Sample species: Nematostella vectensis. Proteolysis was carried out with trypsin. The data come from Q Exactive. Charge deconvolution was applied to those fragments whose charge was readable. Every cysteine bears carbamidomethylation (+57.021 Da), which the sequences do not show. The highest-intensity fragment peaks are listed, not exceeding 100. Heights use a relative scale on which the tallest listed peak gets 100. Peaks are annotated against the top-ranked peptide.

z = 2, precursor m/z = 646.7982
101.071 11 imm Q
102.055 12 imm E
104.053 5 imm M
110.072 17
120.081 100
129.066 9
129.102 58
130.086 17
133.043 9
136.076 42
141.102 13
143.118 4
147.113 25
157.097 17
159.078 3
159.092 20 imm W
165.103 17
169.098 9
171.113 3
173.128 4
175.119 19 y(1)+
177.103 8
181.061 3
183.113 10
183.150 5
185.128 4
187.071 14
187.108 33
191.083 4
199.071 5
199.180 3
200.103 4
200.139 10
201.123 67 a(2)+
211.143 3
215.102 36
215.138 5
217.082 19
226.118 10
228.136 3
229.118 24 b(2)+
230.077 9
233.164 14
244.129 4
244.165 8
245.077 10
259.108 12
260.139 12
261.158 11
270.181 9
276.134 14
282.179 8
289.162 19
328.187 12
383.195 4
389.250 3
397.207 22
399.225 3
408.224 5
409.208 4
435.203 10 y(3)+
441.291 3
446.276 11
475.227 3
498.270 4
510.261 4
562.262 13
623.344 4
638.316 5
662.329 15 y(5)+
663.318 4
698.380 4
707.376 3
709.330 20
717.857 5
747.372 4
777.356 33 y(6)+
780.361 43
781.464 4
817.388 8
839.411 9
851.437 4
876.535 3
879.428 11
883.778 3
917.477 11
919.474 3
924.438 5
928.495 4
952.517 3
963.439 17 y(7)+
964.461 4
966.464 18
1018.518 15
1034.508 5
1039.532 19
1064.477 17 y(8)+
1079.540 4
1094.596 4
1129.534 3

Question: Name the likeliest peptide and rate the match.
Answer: DITWDQVMER
Est. probability: 98%